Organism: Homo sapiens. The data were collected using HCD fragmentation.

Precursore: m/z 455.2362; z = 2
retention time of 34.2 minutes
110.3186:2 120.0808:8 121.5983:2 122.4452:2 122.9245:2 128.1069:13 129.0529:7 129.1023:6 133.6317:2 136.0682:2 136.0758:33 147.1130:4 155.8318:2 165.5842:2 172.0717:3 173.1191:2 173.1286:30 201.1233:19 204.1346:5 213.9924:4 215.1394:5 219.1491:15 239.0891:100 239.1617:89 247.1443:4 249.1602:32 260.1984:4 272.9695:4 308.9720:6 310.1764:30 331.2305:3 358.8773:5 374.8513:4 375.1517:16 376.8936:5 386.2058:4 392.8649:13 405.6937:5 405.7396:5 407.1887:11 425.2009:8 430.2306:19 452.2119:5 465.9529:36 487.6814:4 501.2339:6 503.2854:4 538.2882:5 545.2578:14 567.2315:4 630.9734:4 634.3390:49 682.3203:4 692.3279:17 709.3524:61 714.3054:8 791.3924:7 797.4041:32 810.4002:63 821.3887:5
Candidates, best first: {"VTGNLDYK": "99%"}
Modifications: none; Molecular formula: C40H64N10O14; Matched intensity: 34%; Stretches of unproven order: G3-N4
Assignments:
129.1023: y1-H2O
136.0758: immonium Y
147.1130: y1
173.1286: a2
201.1233: b2
310.1764: y2
386.2058: internal TGNL
407.1887: y3-H2O
425.2009: y3
538.2882: y4
692.3279: y6-NH3
709.3524: y6
810.4002: y7